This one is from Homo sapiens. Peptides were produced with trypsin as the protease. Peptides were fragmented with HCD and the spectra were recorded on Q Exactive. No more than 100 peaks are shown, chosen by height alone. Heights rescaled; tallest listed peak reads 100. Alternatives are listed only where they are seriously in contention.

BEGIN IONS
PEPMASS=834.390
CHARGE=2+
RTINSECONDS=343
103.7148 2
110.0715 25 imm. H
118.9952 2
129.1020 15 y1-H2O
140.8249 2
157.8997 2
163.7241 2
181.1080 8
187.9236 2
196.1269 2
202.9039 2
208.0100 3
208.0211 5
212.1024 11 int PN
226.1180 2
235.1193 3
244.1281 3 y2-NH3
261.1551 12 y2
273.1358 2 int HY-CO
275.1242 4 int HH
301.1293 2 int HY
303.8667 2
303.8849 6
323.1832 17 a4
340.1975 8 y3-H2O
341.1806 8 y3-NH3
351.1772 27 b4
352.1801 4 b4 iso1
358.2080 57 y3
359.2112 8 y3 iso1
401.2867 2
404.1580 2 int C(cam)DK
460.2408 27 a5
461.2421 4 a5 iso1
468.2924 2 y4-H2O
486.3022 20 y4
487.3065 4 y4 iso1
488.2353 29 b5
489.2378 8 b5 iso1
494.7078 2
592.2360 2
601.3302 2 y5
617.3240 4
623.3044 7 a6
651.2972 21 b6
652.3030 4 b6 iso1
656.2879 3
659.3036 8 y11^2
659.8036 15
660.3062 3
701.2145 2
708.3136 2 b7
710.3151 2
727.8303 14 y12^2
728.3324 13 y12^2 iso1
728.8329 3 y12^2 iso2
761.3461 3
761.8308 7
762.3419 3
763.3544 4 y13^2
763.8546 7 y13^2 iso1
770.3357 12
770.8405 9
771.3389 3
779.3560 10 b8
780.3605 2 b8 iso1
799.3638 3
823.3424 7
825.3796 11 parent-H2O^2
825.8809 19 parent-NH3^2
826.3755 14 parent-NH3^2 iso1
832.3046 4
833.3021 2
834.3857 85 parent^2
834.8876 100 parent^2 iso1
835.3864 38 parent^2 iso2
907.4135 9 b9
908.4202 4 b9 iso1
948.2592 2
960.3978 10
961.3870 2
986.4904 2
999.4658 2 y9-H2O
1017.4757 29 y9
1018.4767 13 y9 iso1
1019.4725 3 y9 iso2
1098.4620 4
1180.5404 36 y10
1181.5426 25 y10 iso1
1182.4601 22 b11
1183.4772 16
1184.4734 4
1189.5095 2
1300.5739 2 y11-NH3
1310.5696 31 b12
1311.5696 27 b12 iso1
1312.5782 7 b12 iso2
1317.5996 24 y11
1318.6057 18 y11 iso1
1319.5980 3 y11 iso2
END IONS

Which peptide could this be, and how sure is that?
AAAHHYGAQC(cam)DKPNK
Certainty: firm, 99%

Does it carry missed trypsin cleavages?
Zero missed sites.